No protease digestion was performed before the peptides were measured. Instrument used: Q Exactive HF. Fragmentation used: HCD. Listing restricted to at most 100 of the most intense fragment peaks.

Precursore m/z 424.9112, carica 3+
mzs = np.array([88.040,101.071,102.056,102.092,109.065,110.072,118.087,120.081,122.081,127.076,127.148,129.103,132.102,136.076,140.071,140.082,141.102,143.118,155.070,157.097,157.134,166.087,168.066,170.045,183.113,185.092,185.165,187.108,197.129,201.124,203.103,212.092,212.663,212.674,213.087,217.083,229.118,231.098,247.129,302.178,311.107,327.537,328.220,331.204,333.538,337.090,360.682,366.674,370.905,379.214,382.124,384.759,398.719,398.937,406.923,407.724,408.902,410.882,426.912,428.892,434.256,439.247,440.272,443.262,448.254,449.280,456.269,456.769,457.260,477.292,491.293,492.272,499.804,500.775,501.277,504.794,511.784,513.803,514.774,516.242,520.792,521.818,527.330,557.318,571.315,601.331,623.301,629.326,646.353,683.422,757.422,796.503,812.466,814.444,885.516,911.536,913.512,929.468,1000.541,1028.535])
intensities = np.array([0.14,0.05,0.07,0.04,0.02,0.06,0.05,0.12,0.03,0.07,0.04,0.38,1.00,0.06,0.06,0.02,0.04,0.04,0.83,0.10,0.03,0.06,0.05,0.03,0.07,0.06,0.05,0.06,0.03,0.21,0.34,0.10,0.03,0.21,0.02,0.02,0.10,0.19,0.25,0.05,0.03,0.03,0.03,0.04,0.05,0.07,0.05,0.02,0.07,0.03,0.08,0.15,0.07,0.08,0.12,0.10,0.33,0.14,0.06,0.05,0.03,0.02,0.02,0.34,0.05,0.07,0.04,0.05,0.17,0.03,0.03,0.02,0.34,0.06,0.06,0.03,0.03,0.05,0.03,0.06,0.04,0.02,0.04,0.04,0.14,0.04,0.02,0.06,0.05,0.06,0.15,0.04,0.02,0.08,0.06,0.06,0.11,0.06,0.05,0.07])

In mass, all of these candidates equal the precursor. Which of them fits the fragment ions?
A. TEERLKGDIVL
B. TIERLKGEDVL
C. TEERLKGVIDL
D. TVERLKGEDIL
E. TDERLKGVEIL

C - TEERLKGVIDL. Looking at matched b and y ions, we get 11 for A, 2 for B, 14 for C, 7 for D and 5 for E.

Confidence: secure
Peak annotations:
88.040	imm(D)
102.056	imm(E)
132.102	y1
203.103	a2
213.087	b2-H2O
229.118	y2-H2O
231.098	b2
247.129	y2
379.214	b6^2
398.719	b7-H2O^2
407.724	b7^2
448.254	b8-H2O^2
457.260	b8^2
504.794	b9-H2O^2
513.803	b9^2
516.242	b4
521.818	y9^2
527.330	int. ERLK
571.315	b10^2
601.331	a5
629.326	b5
757.422	b6
814.444	b7
885.516	a8
913.512	b8